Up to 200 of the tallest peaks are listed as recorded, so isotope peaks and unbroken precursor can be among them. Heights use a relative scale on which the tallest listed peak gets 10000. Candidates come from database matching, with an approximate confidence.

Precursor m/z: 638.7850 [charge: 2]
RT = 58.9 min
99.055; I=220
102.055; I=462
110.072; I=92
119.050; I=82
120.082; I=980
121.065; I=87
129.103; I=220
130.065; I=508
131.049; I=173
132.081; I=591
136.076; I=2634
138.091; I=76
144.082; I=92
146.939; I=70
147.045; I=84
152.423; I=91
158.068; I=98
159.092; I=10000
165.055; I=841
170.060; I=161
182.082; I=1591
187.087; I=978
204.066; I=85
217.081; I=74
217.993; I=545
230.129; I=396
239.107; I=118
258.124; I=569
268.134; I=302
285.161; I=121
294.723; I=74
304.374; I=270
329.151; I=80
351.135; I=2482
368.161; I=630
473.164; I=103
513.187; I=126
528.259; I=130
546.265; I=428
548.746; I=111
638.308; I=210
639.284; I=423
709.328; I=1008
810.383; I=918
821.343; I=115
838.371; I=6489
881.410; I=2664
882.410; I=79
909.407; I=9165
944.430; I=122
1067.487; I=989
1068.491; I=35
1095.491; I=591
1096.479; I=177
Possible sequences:
  RQSSSYEAWY [0.99]
Modified residues: none; Backbone bonds with an ion: 5 of 9; Species: Homo sapiens; Neutral mass: 1275.555 Da; Residues whose order the peaks leave open: R1-S5
Labelled peaks: 102.055 (immonium E), 136.076 (immonium Y), 159.092 (immonium W), 182.082 (y_1), 230.129 (internal AW-28), 258.124 (internal AW), 368.161 (y_2), 528.259 (b_5-18), 546.265 (b_5), 709.328 (b_6), 821.343 (b_7-17), 838.371 (b_7), 881.410 (a_8), 882.410 (a_8 isotope), 909.407 (b_8), 1067.487 (a_9), 1068.491 (a_9 isotope), 1095.491 (b_9)

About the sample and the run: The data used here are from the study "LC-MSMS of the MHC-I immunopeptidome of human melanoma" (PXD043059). Source species: Homo sapiens. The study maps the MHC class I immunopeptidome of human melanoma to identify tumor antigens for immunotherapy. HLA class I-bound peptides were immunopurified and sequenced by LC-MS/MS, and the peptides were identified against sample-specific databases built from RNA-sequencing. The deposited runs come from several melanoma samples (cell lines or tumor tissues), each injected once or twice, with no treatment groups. Recorded for this sample: extract: MHC class I immunoprecipitated peptides. Prep note: protease digestion skipped. Spectrometer: orbitrap.